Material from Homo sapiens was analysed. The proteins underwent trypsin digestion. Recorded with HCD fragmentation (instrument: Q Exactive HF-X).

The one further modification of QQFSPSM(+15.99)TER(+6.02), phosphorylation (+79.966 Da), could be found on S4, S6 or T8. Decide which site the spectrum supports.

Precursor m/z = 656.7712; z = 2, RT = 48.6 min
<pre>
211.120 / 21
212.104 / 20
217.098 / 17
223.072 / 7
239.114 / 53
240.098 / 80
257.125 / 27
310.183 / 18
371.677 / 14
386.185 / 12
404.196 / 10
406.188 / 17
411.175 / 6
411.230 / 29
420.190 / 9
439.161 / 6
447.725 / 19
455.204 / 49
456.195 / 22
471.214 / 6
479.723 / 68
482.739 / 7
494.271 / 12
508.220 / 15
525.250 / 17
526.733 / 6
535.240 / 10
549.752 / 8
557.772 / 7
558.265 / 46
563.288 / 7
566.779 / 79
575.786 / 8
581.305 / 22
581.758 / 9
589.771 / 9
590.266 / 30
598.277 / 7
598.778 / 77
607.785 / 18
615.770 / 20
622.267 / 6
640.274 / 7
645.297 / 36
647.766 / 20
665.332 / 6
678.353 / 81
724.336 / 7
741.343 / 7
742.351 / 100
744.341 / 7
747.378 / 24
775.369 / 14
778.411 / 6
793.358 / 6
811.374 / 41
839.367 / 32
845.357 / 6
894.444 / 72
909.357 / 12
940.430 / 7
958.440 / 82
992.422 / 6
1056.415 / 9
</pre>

It is S4, and not S6, that fits y6++ at 371.677, y5 at 645.297 and y6 at 742.351. The fragment evidence, y4 at 558.265, y5 at 645.297 and y6 at 742.351, agrees with S4 but not with T8. Assigned site S4: QQFS(+79.97)PSM(+15.99)TER(+6.02).

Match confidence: 0.99
Explained peaks: {"742.351": "y6", "958.440": "y8-H3PO4", "678.353": "y6-CH4SO", "240.098": "b2-NH3", "479.723": "y8-H3PO4++", "239.114": "b2-H2O", "558.265": "y4", "811.374": "y7-H3PO4", "645.297": "y5", "411.230": "y3", "257.125": "b2", "647.766": "prec-H2O++", "607.785": "prec-H3PO4++", "310.183": "y2", "406.188": "y7-H3PO4++", "371.677": "y6++", "386.185": "b3-H2O", "909.357": "y7", "404.196": "b3", "1056.415": "y8", "724.336": "y6-H2O", "845.357": "y7-CH4SO", "992.422": "y8-CH4SO"}